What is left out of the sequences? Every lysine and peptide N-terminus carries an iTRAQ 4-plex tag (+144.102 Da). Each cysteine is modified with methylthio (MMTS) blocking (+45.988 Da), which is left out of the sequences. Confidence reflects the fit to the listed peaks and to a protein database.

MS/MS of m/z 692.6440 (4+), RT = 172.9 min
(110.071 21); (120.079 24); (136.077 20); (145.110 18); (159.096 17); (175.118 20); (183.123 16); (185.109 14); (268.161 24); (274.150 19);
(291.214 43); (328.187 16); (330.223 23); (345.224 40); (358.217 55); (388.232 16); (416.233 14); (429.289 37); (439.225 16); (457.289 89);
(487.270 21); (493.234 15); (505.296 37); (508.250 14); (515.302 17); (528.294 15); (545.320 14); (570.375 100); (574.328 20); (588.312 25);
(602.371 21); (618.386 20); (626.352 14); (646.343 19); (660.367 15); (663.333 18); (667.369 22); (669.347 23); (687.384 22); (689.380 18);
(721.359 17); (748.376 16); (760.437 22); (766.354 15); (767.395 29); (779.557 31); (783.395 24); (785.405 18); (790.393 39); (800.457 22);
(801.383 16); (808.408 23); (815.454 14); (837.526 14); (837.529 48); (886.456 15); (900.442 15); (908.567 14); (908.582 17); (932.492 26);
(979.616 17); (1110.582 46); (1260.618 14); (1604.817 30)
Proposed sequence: VNVLPLGAAALAGTTFPIDRWDVAR (0.90)
Modifications: only the fixed ones
Formula: C124[13C]3H203N34[15N]O34
Monoisotopic mass: 2766.5303 Da
Error: +6.0 ppm
Bond coverage: 10 of 24
Protein's organism: Acidithiobacillus ferrooxidans
Residues the ladder does not order: V1-N2, P5-G7, A10-L11, G13-D22, V23-A24
Annotated peaks: 120.079: imm. F, 145.110: intact tag, 175.118: y1, 330.223: a2, 345.224: y3, 358.217: b2, 429.289: a3, 457.289: b3, 570.375: b4, 767.395: y13 2+, 785.405: y6-NH3, 837.529: b7, 886.456: y16-NH3 2+, 900.442: y7-NH3, 908.567: b8, 979.616: b9, 1110.582: y9-NH3, 1604.817: y14

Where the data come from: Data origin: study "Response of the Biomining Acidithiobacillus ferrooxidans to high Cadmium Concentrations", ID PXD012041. Sample from Acidithiobacillus ferrooxidans ATCC 53993. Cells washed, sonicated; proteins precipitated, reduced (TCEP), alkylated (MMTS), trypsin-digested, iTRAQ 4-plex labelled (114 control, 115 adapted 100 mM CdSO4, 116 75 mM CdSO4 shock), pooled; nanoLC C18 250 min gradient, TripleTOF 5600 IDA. Sample conditions: strain: ATCC 53993; material: cells; itraq mix: control (114), adapted to 100 mM CdSO4 (115), 60 min shock in 75 mM CdSO4 (116). Digested with trypsin. The mass spectrometer was TripleTOF 5600.